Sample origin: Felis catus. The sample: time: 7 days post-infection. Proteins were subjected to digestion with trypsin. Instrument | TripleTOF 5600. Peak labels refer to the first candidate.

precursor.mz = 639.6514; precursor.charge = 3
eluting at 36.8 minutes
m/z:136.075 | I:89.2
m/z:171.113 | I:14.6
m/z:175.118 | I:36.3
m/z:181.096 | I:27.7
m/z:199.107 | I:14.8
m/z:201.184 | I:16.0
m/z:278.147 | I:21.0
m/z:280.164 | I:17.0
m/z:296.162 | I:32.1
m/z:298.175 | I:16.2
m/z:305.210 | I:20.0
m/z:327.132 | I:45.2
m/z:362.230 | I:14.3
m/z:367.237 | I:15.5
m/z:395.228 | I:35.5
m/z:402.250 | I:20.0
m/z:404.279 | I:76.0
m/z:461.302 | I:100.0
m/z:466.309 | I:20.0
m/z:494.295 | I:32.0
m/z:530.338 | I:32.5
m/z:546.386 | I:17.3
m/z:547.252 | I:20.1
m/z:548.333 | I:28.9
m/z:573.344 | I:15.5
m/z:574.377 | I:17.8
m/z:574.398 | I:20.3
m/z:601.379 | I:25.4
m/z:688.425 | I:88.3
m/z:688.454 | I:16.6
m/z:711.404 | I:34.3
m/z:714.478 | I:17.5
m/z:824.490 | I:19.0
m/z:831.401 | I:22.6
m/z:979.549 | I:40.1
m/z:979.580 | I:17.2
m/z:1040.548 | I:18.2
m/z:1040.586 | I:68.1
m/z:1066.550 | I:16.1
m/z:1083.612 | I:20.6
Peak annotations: y1 +R 175.118; y4 +EEN 547.252; y7 +GQV 831.401; b1 +[iTRAQ8plex]-G 362.230; b2 +V 461.302; b3 +S 548.333; b4 +Y 711.404; b5 +L 824.490; immonium Y 136.075
First choice: [iTRAQ8plex]-GVSYLMMGQVEENR
Certainty: 99%
Chemical formula: C74[13C]7H133N22[15N]O26S2; Calculated mass: 1915.9439 Da; Source protein: Procollagen C-endopeptidase enhancer (PCOLCE, A0ABI7W876); Position in protein: 505-518; Protein's organism: Felis catus; Measured neutral mass: 1915.932 Da; Residues whose order the peaks leave open: G8-V10, E11-N13